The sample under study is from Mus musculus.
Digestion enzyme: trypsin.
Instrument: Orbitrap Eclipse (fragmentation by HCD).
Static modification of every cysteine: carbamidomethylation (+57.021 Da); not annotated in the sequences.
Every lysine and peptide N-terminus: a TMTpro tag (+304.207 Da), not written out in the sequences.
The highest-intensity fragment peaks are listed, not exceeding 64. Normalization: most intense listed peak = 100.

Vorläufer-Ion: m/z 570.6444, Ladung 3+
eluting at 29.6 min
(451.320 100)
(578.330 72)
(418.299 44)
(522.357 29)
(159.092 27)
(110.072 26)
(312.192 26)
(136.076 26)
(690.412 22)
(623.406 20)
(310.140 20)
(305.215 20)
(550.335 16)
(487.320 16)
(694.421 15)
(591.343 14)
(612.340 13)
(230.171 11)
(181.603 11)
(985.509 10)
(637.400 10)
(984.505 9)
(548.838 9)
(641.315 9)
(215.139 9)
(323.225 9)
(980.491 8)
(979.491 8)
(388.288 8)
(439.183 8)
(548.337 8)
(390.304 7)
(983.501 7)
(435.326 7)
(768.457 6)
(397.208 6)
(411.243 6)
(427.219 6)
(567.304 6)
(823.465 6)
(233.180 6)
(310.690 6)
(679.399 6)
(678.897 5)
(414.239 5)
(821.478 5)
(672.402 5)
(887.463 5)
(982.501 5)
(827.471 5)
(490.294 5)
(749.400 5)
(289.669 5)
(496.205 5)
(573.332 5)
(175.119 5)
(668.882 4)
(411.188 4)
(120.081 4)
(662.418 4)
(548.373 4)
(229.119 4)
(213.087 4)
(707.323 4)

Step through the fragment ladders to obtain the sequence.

Taking the precursor at m/z 570.6444 with its charge of 3+, we get a neutral mass of 1708.911 Da.

y-ion series, C-terminus onward, starting at 19.018 (water plus a proton):
y1 451.320: +432.302 = K(+304.21)
y2 637.400: +186.080 = W
y3 694.421: +57.021 = G
y4 823.465: +129.044 = E
Delta (MH+ - last y): 886.45 = a gap (residues unknown)

b series, read from the N-terminus, beginning at a proton (1.007):
b1 418.299: +417.292 = L/I with the terminal +304.21
b2 578.330: +160.031 = C(+57.02)
b? 887.463: +309.133 = a gap (residues unknown)

From these steps alone: LC[309.133 Da]EGWK. Mass does not tell L from I, so L stands for either.

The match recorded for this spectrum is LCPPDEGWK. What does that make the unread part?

PPD weighs 309.132, for the gap of 309.133.
Whole peptide: calculated 1708.910 Da, measured 1708.911.

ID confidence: 99%
What each peak is: 451.320 = y1; 578.330 = b2; 418.299 = b1; 159.092 = W immonium; 310.140 = int. PPD; 305.215 = intact tag; 550.335 = a2; 694.421 = y3; 637.400 = y2; 439.183 = int. PPDE; 390.304 = a1; 823.465 = y4; 310.690 = y2-NH3++; 887.463 = b5; 496.205 = int. PPDEG